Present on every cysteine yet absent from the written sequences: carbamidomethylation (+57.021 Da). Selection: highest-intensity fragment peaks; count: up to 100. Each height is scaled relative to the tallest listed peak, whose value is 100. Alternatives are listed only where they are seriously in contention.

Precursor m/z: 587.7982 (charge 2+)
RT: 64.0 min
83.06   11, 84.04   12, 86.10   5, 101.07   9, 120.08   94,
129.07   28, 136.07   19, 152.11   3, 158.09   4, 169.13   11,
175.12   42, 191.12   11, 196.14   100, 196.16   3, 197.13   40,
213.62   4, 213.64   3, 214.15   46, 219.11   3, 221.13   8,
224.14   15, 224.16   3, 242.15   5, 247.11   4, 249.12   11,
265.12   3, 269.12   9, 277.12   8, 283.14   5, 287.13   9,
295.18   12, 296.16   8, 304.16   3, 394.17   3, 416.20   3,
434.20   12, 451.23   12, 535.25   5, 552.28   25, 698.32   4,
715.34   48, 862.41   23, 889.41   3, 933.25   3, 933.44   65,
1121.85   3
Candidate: QIAFYTFER
Posterior probability: 99%
Also possible: none close
Modifications: none | Elemental formula: C56H79N13O15 | Theoretical neutral mass: 1173.5819 Da | Precursor error: -0.0 ppm | Bonds covered: 7 of 8 | Precursor neutral mass: 1173.582 Da | Order not shown by the fragments: Q1-I2
Marked peaks: {"84.04": "E-18 immonium", "86.10": "L/I immonium", "101.07": "a1", "120.08": "F immonium", "136.07": "Y immonium", "158.09": "y1-17", "175.12": "y1", "191.12": "int AF-28", "214.15": "a2", "219.11": "int AF", "221.13": "int TF-28", "224.14": "b2-18", "242.15": "b2", "247.11": "int YT-18", "249.12": "int TF", "265.12": "int YT", "277.12": "int FE", "287.13": "y2-17", "295.18": "b3-18", "296.16": "b3-17", "304.16": "y2", "434.20": "y3-17", "451.23": "y3", "535.25": "y4-17", "552.28": "y4", "698.32": "y5-17", "715.34": "y5", "862.41": "y6", "933.44": "y7"}

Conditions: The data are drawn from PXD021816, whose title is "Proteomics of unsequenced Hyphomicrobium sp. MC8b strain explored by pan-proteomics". The sample was sourced from Hyphomicrobium sp. MC8b. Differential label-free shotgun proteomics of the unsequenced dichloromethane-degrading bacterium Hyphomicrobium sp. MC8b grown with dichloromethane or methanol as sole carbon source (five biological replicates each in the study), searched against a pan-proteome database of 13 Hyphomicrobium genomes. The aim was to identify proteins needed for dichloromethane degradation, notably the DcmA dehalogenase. Recorded for this sample: strain: MC8b; material: cells; medium: mineral minimal medium; time: exponential phase; genome: PRJEB40967. Proteolysis was carried out with trypsin. Instrument = Q Exactive HF.